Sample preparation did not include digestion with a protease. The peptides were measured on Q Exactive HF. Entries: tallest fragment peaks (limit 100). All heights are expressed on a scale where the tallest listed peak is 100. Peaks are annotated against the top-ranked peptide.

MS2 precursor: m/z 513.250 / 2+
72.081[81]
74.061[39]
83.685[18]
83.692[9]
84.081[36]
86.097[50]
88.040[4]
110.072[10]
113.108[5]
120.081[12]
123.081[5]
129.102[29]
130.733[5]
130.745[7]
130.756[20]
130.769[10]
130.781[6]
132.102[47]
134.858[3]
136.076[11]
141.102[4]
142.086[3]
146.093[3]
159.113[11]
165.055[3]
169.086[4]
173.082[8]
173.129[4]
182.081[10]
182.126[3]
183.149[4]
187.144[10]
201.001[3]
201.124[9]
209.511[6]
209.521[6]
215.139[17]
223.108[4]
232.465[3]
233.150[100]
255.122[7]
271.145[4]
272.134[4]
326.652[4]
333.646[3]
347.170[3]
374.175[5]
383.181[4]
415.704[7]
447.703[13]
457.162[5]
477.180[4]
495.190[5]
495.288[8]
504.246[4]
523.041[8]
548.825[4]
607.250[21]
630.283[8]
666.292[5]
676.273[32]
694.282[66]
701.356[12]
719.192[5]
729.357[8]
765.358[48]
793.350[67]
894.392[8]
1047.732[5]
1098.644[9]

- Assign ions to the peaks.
  132.10 -> y1 +L | 233.15 -> y2 +T | 272.13 -> b2 +DR | 607.25 -> b5 +TSM[+15.9949] | 694.28 -> b6 +S | 793.35 -> b7 +V | 894.39 -> b8 +T | 447.70 -> b8(2+) | 215.14 -> y2-H2O | 630.28 -> b6-CH4SO | 676.27 -> b6-H2O | 729.36 -> b7-CH4SO | 88.04 -> a1 | 666.29 -> a6 | 765.36 -> a7 | 504.25 -> parent-H2O(2+) | 173.13 -> internal VT-CO | 201.12 -> internal VT | 72.08 -> V immonium | 74.06 -> T immonium | 86.10 -> L/I immonium

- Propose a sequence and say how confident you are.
  DRTSM[+15.9949]SVTL
Reliability: 99%
Other candidates: nothing close

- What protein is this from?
  Inositol polyphosphate 4-phosphatase type II (INPP4B, O15327), residues 847 to 855.